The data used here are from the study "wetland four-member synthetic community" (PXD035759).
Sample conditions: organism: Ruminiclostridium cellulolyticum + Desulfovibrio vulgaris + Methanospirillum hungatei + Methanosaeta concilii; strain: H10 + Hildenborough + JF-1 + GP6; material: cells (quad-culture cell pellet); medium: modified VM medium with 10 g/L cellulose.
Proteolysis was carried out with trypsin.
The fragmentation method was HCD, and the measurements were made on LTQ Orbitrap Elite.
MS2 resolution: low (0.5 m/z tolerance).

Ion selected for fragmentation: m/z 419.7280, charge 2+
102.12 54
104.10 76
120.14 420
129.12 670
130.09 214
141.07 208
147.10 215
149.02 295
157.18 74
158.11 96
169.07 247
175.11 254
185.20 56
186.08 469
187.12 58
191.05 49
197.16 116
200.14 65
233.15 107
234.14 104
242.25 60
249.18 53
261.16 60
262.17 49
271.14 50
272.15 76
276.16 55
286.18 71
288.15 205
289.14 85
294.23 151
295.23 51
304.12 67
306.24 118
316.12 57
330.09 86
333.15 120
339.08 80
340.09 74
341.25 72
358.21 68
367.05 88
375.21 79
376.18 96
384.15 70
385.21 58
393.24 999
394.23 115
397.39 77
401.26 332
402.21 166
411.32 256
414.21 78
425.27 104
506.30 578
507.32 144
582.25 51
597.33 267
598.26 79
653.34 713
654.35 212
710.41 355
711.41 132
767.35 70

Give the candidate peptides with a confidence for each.
KLGDMFK
Confidence: firm, 98%

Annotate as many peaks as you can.
M immonium	104.10
F immonium	120.14
y1-H2O+	129.12
y1+	147.10
b2+	242.25
y2-H2O+	276.16
y2+	294.23
b4-NH3+	397.39
b4+	414.21
y3+	425.27
y5+	597.33
y5+ isotope	598.26
y6+	710.41
y6+ isotope	711.41

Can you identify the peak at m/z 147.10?
The signal at m/z 147.10 corresponds to y1+, namely the last residue (K), charge 1+.